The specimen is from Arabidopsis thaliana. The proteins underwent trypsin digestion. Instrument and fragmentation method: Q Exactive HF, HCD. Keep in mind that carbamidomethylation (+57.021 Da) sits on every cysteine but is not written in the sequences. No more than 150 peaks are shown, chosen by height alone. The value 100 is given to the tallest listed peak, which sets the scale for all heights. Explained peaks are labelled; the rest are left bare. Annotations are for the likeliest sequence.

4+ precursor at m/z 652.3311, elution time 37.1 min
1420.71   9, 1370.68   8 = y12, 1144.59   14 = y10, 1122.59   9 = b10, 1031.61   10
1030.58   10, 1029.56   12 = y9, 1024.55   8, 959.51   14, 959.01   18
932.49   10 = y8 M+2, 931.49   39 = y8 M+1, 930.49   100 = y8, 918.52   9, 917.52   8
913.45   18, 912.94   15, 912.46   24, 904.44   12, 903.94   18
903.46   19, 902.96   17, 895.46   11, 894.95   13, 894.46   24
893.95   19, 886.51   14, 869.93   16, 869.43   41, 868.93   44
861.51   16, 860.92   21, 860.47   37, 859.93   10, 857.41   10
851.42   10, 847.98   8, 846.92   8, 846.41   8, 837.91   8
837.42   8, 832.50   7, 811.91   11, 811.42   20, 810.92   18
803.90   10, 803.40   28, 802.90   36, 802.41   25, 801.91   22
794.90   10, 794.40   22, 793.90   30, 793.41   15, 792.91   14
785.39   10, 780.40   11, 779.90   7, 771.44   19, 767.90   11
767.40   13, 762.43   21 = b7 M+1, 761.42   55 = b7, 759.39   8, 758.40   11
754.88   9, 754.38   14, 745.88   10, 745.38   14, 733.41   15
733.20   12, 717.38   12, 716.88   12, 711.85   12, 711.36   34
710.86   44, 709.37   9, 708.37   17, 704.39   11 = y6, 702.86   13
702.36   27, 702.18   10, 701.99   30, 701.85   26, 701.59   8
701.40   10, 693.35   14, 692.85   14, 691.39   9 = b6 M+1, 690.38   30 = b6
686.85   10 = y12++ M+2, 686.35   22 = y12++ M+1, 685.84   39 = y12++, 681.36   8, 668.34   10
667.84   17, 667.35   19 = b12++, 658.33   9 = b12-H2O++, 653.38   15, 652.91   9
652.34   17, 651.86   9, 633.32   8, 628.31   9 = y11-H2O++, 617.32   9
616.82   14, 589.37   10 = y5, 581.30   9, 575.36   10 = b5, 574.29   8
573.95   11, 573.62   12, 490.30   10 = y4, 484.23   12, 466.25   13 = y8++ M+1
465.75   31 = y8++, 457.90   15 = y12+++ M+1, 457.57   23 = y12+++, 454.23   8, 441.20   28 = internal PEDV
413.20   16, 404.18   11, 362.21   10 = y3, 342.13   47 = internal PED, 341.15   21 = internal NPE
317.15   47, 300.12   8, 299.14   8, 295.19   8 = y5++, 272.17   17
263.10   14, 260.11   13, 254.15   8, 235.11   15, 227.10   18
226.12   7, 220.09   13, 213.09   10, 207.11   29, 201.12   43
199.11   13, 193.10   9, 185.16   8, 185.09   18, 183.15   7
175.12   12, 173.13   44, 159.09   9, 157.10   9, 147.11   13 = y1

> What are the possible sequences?
KVYALDAVFDNPEDVPEDVKTNK
How sure: secure

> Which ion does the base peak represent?
m/z 930.49 represents y8, namely the last 8 residues (PEDVKTNK), charge 1+.

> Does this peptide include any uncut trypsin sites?
Uncut after K1 and K20; total 2.